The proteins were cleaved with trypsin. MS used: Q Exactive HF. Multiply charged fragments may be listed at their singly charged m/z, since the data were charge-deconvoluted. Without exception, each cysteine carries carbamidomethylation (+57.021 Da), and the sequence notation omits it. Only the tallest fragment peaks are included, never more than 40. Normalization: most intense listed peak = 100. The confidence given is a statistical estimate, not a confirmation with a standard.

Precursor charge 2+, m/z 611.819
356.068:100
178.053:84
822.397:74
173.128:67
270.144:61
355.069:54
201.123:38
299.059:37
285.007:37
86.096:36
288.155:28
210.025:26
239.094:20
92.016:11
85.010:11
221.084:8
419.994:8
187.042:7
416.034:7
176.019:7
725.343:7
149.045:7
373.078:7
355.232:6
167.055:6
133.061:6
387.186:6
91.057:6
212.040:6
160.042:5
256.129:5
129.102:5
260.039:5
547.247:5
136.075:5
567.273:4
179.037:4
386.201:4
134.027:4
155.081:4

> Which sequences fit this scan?
SLSIPGTYQEK
Chance of being right: 0.99
Not ruled out: n/a

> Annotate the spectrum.
y7+ 822.397, a2+ 173.128, b3-H2O+ 270.144, b2+ 201.123, imm(L/I) 86.096, b3+ 288.155, y6+ 725.343, y3-NH3+ 387.186, internal PGT 256.129, y1-H2O+ 129.102, internal PGTYQ 547.247, imm(Y) 136.075, y4+ 567.273, y3-H2O+ 386.201